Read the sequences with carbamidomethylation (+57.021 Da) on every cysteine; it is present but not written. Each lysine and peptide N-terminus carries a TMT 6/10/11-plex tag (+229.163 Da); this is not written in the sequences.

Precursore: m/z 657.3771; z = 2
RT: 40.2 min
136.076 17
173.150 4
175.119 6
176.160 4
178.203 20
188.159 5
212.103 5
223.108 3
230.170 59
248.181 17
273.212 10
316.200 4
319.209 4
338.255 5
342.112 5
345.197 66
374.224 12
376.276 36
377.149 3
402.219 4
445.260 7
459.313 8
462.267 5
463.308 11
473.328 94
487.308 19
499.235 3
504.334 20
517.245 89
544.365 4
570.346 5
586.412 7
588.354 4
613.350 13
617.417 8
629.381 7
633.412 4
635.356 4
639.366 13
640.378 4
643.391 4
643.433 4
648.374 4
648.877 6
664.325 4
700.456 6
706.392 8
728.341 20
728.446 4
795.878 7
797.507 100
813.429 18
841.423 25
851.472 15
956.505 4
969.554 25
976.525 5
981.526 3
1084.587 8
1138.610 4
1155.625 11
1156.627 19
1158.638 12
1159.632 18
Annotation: y1 (376.276); y2 (473.328); y3 (586.412); y4 (643.433); y5 (700.456); y6 (797.507); y8 (969.554); b1 (345.197); b2 (402.219); b3 (517.245); b6 (728.341); b7 (841.423); b3-H2O (499.235); a2 (374.224); a7 (813.429); precursor-H2O²⁺ (648.374); int PGG (212.103); intact tag (230.170); precursor-H2O²⁺ isotope (648.877)
Peptide: N[Deamidated]GDPGGLPK (99%)
PTMs: deamidation on N1
Molecular formula: C52[13C]8H98N12[15N]2O18
Monoisotopic mass: 1312.7393 Da
Error: +0.3 ppm
Bonds covered: 8 of 8
Species: Mus musculus
Precursor neutral mass: 1312.740 Da
Residues the ladder does not order: none

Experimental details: The sample comes from Mus musculus. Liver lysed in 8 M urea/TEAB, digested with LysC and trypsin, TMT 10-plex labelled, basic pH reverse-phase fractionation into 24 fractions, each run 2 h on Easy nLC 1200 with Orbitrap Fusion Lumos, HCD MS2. Recorded for this sample: run type: fraction series; material: liver; genotype: Hlcs floxed; time: 24 h fasted; tmt mix: eGFP-injected control and iCre-injected Hlcs liver knockout; fraction: 19. Proteins were subjected to digestion with trypsin. The spectra come from Orbitrap Fusion Lumos, and fragmentation was by HCD.